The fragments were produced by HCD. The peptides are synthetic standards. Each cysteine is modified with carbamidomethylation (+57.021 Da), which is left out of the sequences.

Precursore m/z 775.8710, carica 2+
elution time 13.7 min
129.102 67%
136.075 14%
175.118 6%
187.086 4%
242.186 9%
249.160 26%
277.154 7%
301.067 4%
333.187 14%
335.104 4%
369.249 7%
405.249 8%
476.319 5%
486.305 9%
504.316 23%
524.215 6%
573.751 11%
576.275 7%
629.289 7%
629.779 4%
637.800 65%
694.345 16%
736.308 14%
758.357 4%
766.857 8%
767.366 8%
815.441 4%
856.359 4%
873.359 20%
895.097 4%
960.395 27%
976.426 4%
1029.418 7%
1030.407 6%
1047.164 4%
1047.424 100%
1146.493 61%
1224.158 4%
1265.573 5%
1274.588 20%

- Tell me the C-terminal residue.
  Arginine, written R.

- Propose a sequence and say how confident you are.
  YLKVSSHCNEGTR
Posterior probability: 99%

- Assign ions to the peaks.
  y9: 1047.424
y11²⁺: 637.800
y10: 1146.493
y8: 960.395
a2: 249.160
b4: 504.316
y11: 1274.588
y7: 873.359
y12²⁺: 694.345
imm. Y: 136.075
y6: 736.308
y3: 333.187
y10²⁺: 573.751
int. LK: 242.186
b4-H2O: 486.305
precursor-NH3²⁺: 767.366
b3: 405.249
precursor-H2O²⁺: 766.857
b11-H2O²⁺: 629.289
y9-H2O: 1029.418
b2: 277.154
y5: 576.275
y9-NH3: 1030.407
y1: 175.118
y9²⁺: 524.215
a4: 476.319
b7: 815.441
b11-NH3²⁺: 629.779

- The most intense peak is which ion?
  m/z 1047.424: y9, the last 9 residues (SSHCNEGTR), charge 1+.

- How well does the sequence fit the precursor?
  Taking 775.8726 as the calculated m/z, the error equals -2.1 ppm.

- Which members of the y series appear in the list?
  y1, y3, y5, y6, y7, y8, y9, y10, y11 and y12.